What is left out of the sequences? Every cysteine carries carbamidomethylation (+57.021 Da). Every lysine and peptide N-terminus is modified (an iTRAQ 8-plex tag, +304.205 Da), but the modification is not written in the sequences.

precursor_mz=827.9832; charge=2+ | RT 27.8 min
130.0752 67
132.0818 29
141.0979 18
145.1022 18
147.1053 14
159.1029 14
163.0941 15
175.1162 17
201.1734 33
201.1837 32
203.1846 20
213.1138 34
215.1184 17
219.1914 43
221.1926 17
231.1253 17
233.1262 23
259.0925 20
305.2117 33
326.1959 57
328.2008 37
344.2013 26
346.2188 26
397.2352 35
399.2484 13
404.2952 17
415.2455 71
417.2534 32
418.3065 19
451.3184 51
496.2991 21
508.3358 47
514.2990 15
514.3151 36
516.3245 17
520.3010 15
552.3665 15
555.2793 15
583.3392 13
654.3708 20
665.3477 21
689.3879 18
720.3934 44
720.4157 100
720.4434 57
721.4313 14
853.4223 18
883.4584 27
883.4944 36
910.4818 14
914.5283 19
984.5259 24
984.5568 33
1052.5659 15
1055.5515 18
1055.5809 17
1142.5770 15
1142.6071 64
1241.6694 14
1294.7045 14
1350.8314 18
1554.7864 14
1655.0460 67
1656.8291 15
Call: LTILEGGESK (0.55)
Precursor neutral mass: 1653.952 Da
Fragment annotation:
- 305.21: intact tag
- 451.32: y1
- 910.48: y6

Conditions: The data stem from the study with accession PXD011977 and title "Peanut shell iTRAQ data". The sample derives from Arachis hypogaea. Recorded for this sample: run type: fraction series; material: shell; extract: high-pH reversed-phase peptide fraction; itraq channels: mixed treatment conditions. Digest: trypsin. MS/MS acquired on TripleTOF 5600.